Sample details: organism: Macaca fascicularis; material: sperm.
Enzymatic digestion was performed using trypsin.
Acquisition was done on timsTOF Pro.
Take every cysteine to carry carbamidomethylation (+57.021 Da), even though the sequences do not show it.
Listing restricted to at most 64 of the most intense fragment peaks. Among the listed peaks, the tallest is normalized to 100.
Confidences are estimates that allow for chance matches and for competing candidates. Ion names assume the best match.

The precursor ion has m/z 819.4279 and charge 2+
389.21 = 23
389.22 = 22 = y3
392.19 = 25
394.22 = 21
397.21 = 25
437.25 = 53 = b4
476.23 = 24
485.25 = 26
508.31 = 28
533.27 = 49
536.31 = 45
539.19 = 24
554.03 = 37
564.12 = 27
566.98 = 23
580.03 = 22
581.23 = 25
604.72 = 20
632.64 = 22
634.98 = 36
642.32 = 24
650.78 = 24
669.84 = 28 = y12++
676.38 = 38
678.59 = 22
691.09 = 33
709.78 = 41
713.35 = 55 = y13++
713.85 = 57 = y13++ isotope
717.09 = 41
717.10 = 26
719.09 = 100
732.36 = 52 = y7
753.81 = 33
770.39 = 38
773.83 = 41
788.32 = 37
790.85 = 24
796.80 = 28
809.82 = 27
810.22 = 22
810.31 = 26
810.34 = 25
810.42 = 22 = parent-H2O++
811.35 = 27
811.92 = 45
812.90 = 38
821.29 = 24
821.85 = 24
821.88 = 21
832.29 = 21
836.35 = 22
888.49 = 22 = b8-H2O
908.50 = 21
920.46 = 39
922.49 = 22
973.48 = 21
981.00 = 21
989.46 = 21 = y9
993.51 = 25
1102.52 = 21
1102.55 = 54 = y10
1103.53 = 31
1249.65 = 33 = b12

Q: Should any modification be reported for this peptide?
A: The answer is no.

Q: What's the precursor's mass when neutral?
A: The m/z less the proton mass (1.00728), all multiplied by 2, is 1636.841 Da.

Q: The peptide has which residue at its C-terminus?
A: It is lysine (K).

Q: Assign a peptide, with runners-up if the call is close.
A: VLSHVIEQANASQNK (confidence 99%)

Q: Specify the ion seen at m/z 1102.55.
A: m/z 1102.55 is due to y10, that is, the last 10 residues (IEQANASQNK), charge 1+.